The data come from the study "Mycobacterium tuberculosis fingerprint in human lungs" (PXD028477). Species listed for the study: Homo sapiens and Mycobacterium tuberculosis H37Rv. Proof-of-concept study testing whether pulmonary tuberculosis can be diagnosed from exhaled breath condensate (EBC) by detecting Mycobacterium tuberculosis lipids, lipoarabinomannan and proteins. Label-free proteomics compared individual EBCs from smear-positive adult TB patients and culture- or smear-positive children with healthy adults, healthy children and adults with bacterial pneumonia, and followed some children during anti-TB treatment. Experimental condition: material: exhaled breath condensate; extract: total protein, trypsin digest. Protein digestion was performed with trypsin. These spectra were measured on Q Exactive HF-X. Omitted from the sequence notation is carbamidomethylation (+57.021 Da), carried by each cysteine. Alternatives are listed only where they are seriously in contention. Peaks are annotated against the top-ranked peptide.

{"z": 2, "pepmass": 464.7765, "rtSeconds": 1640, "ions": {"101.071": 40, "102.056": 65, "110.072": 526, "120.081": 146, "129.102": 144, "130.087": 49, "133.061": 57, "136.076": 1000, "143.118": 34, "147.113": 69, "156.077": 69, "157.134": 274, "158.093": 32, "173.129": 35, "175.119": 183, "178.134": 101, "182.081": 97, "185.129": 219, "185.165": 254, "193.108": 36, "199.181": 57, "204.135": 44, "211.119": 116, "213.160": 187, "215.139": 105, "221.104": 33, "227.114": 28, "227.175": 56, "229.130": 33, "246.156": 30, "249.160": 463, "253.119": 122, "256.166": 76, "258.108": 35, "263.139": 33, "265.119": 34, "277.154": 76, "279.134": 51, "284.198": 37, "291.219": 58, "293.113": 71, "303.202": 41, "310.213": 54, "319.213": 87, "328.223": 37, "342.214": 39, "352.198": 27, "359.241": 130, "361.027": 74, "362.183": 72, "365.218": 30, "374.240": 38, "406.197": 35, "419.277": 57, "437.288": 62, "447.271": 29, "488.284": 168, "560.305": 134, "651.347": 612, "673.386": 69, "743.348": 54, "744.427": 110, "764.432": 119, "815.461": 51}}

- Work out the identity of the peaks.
  y1	147.113
y2	204.135
y3	303.202
y4	374.240
y6	560.305
y7	673.386
y8	744.427
y9	815.461
b2	185.129
b3	256.166
y1-H2O	129.102
y1-NH3	130.087
b9-H2O	764.432
a2	157.134
Imm-E	102.056

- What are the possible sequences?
  1. LAALGEAVGK (very high)

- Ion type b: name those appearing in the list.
  b2 and b3.